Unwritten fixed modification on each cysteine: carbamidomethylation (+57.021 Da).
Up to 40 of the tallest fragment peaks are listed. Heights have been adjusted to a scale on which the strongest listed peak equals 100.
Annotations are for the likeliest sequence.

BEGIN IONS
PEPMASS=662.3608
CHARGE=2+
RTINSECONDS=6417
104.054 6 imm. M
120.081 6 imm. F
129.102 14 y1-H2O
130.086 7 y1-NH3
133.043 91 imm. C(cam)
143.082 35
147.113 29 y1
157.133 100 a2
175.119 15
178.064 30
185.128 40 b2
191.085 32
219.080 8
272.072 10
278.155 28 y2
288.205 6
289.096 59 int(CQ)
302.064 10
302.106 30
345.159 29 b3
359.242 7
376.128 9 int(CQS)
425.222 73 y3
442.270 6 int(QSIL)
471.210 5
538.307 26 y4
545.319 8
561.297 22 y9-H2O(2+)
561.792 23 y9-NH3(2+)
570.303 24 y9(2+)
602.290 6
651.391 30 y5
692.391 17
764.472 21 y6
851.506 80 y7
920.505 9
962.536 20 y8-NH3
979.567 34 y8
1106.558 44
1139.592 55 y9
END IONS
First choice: ALCQSILIFMK (firm)
PTMs: only the fixed ones; Calculated mass: 1322.7091 Da; Error: -1.5 ppm; Matched intensity: 75%; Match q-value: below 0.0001; Measured neutral mass: 1322.707 Da

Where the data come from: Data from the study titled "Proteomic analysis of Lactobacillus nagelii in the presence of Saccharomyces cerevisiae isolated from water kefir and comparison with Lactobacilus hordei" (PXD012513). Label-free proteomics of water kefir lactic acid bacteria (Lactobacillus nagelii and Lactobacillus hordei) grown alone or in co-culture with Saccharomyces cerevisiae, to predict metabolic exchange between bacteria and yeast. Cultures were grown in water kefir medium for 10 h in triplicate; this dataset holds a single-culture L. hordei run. The proteins were cleaved with trypsin. MS instrument: Q Exactive HF | fragmentation: HCD.